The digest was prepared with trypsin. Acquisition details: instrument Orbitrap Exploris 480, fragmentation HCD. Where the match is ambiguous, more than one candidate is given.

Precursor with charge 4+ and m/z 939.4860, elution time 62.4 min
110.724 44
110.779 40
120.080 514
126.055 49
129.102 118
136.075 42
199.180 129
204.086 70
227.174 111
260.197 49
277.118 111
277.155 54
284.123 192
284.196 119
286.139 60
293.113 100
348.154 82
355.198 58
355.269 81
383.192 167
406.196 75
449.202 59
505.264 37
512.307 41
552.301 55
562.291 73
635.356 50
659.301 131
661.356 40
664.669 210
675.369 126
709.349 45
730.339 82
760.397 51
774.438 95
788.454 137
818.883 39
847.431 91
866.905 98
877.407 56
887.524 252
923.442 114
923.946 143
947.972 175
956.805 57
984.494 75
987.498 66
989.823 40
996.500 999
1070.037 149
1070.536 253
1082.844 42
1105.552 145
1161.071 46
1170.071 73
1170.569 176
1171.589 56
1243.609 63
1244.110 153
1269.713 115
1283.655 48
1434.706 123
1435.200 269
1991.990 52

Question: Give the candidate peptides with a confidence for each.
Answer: LLGVEYIVPADVFEAFPPEEQKLWHSHAYEIK
Reliability: high, 99%
Next best: none close

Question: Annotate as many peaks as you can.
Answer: F immonium (120.080) | y1-H2O (129.102) | Y immonium (136.075) | a2 (199.180) | b2 (227.174) | y2 (260.197) | internal-FE (277.118) | internal-YI (277.155) | internal-PAD (284.123) | b3 (284.196) | internal-GVE (286.139) | internal-EY (293.113) | internal-FEA (348.154) | internal-VPAD (383.192) | internal-EYI (406.196) | internal-GVEY (449.202) | internal-VEYI (505.264) | b5 (512.307) | y4 (552.301) | internal-PADVFE (659.301) | y16 3+ (664.669) | b6 (675.369) | internal-PPEEQK (709.349) | y6 (760.397) | b7 (788.454) | y7 (847.431) | b8 (887.524) | y15 2+ (947.972) | y24 3+ (956.805) | y8 (984.494) | y16-H2O 2+ (987.498) | y25 3+ (989.823) | y16 2+ (996.500) | y17 2+ (1070.037) | y17 2+ isotope (1070.536) | y18 2+ (1105.552) | y19-H2O 2+ (1161.071) | y19 2+ (1170.071) | y9 (1170.569) | y20 2+ (1243.609) | y20 2+ isotope (1244.110) | b12 (1269.713) | y10 (1283.655) | y24 2+ (1434.706) | y24 2+ isotope (1435.200) | y16 (1991.990)